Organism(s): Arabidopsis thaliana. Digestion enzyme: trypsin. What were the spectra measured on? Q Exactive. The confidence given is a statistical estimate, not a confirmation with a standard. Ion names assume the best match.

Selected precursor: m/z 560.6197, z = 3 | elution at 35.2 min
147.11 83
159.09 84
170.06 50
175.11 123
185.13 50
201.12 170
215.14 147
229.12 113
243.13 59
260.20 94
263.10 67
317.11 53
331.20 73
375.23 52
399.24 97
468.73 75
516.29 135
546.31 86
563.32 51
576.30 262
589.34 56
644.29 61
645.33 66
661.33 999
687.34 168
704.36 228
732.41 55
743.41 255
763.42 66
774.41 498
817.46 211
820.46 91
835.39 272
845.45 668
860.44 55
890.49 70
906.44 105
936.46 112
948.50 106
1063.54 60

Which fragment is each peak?
y1 +K at 147.11; y2 +L at 260.20; y3 +D at 375.23; y5 +SN at 576.30; y6 +Q at 704.36; y7 +M at 835.39; y8 +A at 906.44; b3 +RLE at 399.24; b4 +F at 546.31; b5 +D at 661.33; b6 +L at 774.41; b7 +A at 845.45; y6-NH3 at 687.34; b5-NH3 at 644.29; a7 at 817.46; internal-LA at 185.13; internal-DL-CO at 201.12; internal-LE-CO at 215.14; internal-DL at 229.12; internal-LE at 243.13; internal-FD at 263.10; internal-SND at 317.11

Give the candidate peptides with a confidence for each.
RLEFDLAMQSNDLK (99%)

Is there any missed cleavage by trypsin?
The missed-cleavage count is 1, with no cut after R1.